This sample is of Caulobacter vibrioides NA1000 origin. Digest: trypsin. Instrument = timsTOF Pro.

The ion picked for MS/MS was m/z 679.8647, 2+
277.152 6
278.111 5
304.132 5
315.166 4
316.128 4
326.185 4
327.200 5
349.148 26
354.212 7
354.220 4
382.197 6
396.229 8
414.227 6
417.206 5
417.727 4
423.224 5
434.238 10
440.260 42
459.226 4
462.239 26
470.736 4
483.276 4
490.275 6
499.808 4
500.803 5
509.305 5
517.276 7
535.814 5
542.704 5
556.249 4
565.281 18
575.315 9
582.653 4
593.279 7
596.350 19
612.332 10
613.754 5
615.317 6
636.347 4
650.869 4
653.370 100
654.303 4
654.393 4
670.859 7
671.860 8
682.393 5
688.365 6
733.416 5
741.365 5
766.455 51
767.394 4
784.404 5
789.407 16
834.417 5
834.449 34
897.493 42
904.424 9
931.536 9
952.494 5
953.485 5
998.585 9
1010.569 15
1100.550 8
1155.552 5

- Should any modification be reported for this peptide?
  None to report.

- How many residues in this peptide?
  The peptide is 14 residues long.

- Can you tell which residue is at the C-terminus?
  R (arginine).

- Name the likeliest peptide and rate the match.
  YGGALMLGGVPAPR
Posterior probability: 99%

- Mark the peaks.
  440.260 (y4+), 596.350 (y6+), 653.370 (y7+), 766.455 (y8+), 897.493 (y9+), 1010.569 (y10+), 278.111 (b3+), 349.148 (b4+), 462.239 (b5+), 593.279 (b6+), 326.185 (y3-NH3+), 636.347 (y7-NH3+), 434.238 (a5+), 565.281 (a6+), 670.859 (precursor-H2O++), 327.200 (int. LGGV)

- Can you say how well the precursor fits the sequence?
  By calculation the m/z is 679.8661, which means an error of -2.1 ppm.

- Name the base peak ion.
  m/z: 653.370 | Ion: y7+ | Description: the last 7 residues (GGVPAPR), charge 1+